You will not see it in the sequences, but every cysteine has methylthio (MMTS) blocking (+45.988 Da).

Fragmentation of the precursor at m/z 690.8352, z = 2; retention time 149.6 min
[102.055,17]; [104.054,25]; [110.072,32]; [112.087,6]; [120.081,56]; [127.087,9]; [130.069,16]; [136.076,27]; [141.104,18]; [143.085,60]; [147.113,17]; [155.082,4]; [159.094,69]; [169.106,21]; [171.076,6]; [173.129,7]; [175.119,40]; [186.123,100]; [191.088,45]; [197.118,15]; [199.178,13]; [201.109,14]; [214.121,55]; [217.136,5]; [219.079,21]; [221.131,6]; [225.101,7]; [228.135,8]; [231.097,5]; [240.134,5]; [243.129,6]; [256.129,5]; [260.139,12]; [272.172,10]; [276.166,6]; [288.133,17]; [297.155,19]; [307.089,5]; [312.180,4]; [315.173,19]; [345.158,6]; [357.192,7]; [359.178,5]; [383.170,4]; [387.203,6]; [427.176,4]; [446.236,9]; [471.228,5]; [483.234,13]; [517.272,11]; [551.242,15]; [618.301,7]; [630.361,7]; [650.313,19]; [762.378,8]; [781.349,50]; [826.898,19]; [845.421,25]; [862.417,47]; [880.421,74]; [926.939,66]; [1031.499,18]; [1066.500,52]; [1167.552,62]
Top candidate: NVTWVMVNLCR, probability 99%
Mods: only the fixed ones | Elemental formula: C59H97N17O15S3 | Calculated monoisotopic mass: 1379.6512 Da | Neutral mass: 1379.656 Da
Explained peaks:
104.054,imm(M)
112.087,imm(R-NH3)
159.094,imm(W)
175.119,y1
186.123,a2
214.121,b2
228.135,internal NL
260.139,internal TW-CO
288.133,internal TW
297.155,b3-H2O
307.089,y2-NH3
345.158,internal MVN
387.203,internal VTW
483.234,b4-H2O
551.242,y4
650.313,y5
781.349,y6
880.421,y7
1066.500,y8
1167.552,y9

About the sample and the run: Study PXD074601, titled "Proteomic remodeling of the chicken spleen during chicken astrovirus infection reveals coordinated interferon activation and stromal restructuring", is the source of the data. Species of origin: Gallus gallus. Recorded for this sample: strain: specific-pathogen-free White Leghorn; material: spleen; time: 4 days post-infection. Enzyme: trypsin. Measurements were performed with Q Exactive as the instrument.